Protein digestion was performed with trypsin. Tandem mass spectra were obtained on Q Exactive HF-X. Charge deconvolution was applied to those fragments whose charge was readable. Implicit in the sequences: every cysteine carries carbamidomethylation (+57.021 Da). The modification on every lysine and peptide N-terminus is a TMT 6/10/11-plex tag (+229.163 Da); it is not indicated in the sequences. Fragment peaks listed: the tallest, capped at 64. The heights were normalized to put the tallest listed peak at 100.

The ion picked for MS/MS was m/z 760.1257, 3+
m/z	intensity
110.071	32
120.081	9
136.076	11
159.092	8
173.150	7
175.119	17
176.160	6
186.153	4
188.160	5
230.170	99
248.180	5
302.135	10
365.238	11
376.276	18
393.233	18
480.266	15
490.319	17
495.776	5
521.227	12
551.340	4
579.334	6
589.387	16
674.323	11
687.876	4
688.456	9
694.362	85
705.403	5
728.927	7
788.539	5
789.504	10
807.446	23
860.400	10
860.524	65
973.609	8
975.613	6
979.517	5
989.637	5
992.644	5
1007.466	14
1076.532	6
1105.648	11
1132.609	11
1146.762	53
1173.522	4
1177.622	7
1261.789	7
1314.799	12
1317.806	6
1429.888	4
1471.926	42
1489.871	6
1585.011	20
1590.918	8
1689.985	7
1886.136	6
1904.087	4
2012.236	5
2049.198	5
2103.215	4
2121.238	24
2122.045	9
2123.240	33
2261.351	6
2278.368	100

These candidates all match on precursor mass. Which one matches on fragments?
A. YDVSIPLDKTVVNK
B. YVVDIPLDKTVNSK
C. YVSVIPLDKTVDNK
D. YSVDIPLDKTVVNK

D (YSVDIPLDKTVVNK).

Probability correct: 99%
Peak annotations: y1 (376.276) | y2 (490.319) | y3 (589.387) | y4 (688.456) | y5 (789.504) | y6 (1146.762) | y7 (1261.789) | y9 (1471.926) | y10 (1585.011) | y13 (1886.136) | b1 (393.233) | b2 (480.266) | b3 (579.334) | b4 (694.362) | b5 (807.446) | b8 (1132.609) | b9 (1489.871) | b10 (1590.918) | b11 (1689.985) | a1 (365.238) | a3 (551.340) | precursor (2278.368) | int. SVD (302.135) | Y immonium (136.076) | cleaved tag (230.170)